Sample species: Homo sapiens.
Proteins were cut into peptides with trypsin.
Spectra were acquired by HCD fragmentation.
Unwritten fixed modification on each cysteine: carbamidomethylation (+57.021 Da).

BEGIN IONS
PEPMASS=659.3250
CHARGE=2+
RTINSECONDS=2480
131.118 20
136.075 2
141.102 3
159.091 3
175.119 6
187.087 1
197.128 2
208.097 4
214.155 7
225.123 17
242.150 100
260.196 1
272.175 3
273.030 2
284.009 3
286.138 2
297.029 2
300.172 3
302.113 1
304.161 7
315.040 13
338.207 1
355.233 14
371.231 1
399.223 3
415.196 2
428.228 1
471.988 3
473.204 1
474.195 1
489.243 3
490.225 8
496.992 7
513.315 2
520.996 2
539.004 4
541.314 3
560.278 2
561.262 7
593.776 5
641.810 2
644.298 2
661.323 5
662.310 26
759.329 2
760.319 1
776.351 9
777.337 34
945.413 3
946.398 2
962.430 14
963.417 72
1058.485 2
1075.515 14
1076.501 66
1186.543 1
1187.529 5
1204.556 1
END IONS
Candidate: LQLWDTAGQ(+0.98)ER [doubtful, 35%]; LQIWDTAGQ(+0.98)ER [doubtful, 35%]; IQIWDTAGQ(+0.98)ER [doubtful, 15%]; IQLWDTAGQ(+0.98)ER [doubtful, 15%]
The I/L forms fit the peaks equally well.
Neutral mass: 1316.635 Da
Peak annotations under the best match: 242.15 = b2 | 963.42 = y8 | 1076.50 = y9 | 777.34 = y7 | 662.31 = y6 | 225.12 = b2-NH3 | 355.23 = b3 | 490.23 = y4 | 561.26 = y5 | 304.16 = y2 | 214.16 = a2 | 175.12 = y1 | 593.78 = y10-H2O++ | 1187.53 = y10-NH3 | 300.17 = internal-LW | 159.09 = W immonium | 272.18 = internal-LW-CO | 945.41 = y8-H2O | 541.31 = b4 | 1058.49 = y9-H2O | 759.33 = y7-H2O | 513.32 = a4 | 415.20 = y3-H2O | 644.30 = y6-H2O | 338.21 = b3-NH3 | 302.11 = internal-WD | 1186.54 = y10-H2O | 428.23 = internal-QLW | 1204.56 = y10 | 474.20 = internal-WDTA